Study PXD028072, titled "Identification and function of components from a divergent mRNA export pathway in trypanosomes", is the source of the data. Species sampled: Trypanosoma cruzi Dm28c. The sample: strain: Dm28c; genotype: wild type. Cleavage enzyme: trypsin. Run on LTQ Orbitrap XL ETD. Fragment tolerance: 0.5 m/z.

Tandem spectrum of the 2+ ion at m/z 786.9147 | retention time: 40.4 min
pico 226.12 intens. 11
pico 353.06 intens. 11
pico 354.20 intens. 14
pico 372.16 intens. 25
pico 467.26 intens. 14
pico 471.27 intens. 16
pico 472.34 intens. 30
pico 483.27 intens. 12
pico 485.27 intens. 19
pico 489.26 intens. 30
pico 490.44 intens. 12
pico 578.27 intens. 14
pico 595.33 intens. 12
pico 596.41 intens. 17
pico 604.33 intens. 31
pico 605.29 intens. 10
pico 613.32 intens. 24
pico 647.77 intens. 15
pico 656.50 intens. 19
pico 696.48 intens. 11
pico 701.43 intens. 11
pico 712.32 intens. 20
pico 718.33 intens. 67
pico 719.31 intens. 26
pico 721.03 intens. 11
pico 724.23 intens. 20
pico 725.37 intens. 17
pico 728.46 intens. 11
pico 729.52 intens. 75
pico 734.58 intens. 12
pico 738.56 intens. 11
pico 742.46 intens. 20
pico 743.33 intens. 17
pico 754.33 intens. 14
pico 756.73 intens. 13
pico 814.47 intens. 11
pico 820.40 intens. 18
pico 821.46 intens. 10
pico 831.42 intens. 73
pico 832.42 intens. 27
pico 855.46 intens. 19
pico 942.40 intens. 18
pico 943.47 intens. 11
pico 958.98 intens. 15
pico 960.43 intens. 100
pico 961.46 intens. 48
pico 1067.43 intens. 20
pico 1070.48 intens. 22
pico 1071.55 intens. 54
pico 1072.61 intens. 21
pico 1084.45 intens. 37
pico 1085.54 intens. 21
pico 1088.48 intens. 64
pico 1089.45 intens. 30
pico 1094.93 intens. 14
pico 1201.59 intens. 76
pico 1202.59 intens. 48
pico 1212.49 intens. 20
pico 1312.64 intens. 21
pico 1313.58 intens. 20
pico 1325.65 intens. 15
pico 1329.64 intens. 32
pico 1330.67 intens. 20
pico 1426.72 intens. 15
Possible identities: {"DKQLQELNDQLTK": "high"}
Modified residues: none
Monoisotopic mass: 1571.8155 Da
Intensity explained: 74%
Bonds covered: 12 of 12
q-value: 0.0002
Neutral mass: 1571.815 Da
Fragment ions:
489.26: y4
604.33: y5
718.33: y6
831.42: y7
960.43: y8
1088.48: y9
1201.59: y10
1329.64: y11
729.52: y12 2+
372.16: b3
485.27: b4
613.32: b5
742.46: b6
855.46: b7
1084.45: b9
1212.49: b10
1325.65: b11
1426.72: b12
471.27: y4-H2O
942.40: y8-H2O
1070.48: y9-H2O
1312.64: y11-NH3
226.12: b2-H2O
354.20: b3-H2O
467.26: b4-H2O
595.33: b5-H2O
724.23: b6-H2O
1067.43: b9-NH3
490.44: y4 iso1
605.29: y5 iso1
719.31: y6 iso1
832.42: y7 iso1
961.46: y8 iso1
1085.54: b9 iso1
1089.45: y9 iso1
1202.59: y10 iso1
1313.58: y11-NH3 iso1
1330.67: y11 iso1